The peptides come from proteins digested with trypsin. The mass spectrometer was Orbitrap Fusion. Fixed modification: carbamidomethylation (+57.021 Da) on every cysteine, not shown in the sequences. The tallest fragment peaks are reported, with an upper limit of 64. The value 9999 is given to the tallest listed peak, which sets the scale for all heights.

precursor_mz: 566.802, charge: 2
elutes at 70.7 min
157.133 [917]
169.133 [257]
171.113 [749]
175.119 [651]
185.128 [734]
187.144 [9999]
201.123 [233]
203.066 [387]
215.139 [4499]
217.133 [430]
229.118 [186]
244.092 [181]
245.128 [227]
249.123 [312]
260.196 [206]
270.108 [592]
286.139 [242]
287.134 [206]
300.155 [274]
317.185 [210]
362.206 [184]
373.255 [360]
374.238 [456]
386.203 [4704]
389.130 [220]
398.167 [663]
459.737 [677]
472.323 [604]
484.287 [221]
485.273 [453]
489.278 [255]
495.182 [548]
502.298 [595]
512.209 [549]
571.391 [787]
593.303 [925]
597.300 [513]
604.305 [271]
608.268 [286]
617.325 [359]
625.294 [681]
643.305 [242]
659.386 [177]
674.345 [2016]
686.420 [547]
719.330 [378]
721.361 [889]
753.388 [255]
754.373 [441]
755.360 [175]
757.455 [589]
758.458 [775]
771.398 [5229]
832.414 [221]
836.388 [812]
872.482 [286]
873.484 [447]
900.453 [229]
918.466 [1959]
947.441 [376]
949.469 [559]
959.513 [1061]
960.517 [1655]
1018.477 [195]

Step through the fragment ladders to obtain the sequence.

Precursor m/z 566.802 at 2+ works out to 1131.589 Da neutral mass.

y series, reading in from the C-terminus, initial value water plus a proton (19.018):
y2 260.196: +241.178 = tentatively K + L/I, order unknown
y3 374.238: +114.042 = N
y4 502.298: +128.060 = Q
y5 617.325: +115.027 = D
y6 674.345: +57.020 = G
y7 771.398: +97.053 = P
y8 918.466: +147.068 = F
Subtracting the last y ion from MH+: 214.13 = tentatively L/I + T, order unknown

Series: b; read from: N-terminus; start: a proton (1.007):
b2 215.139: +214.132 = tentatively L/I + T, order unknown
b3 362.206: +147.067 = F

These singly charged ions give only part of the sequence: [214.132 Da]FPGDQN[241.178 Da].

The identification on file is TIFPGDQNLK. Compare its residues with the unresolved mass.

- TI: calculated 214.132, observed 214.132
- LK: calculated 241.179, observed 241.178
Its calculated mass is 1131.592 Da, and the precursor gives 1131.589.

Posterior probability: 0.99
Assignments:
mz,ion
187.144,a2
215.139,b2
217.133,internal-FP-CO
244.092,internal-DQ
245.128,internal-FP
260.196,y2
270.108,internal-PGD
362.206,b3
374.238,y3
386.203,y7^2
398.167,internal-PGDQ
459.737,y8^2
484.287,y4-H2O
485.273,y4-NH3
502.298,y4
512.209,internal-PGDQN
617.325,y5
625.294,internal-PGDQNL
674.345,y6
753.388,y7-H2O
754.373,y7-NH3
771.398,y7
900.453,y8-H2O
918.466,y8
Likely interfering peptide: GISDADVVVVR (2+), giving b2 171.113, y1 175.119, y3 373.255, y4 472.323, y5 571.391, y6 686.420, y7 757.455, y8 872.482, y9 959.513